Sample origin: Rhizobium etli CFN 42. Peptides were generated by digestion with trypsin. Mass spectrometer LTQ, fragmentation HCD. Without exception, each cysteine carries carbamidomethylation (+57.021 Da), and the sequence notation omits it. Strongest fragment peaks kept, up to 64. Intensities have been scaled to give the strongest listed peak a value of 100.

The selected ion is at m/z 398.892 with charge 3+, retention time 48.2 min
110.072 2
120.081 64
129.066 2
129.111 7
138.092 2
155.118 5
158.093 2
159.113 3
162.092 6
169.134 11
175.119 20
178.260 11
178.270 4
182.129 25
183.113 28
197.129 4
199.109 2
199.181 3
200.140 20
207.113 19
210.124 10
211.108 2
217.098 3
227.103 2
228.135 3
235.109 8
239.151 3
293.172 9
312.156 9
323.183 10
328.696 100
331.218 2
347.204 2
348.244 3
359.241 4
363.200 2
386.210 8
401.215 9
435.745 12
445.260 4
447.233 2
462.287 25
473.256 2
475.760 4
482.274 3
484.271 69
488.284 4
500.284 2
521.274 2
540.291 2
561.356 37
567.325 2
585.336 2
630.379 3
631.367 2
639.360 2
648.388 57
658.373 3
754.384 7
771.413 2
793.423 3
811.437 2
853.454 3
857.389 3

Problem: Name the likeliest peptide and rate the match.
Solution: QVPVDVRPER (confidence 99%)

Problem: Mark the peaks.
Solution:
m/z 175.119: y1
m/z 401.215: y3
m/z 328.696: y5^2
m/z 771.413: y6
m/z 386.210: y6^2
m/z 435.745: y7^2
m/z 484.271: y8^2
m/z 323.183: y8^3
m/z 228.135: b2
m/z 158.093: y1-NH3
m/z 540.291: y4-NH3
m/z 639.360: y5-NH3
m/z 754.384: y6-NH3
m/z 853.454: y7-NH3
m/z 475.760: y8-NH3^2
m/z 210.124: b2-H2O
m/z 211.108: b2-NH3
m/z 521.274: b5-H2O
m/z 200.140: a2
m/z 169.134: internal VP-CO
m/z 197.129: internal VP
m/z 199.109: internal PE-CO
m/z 227.103: internal PE
m/z 312.156: internal PVD
m/z 482.274: internal VRPE
m/z 567.325: internal PVDVR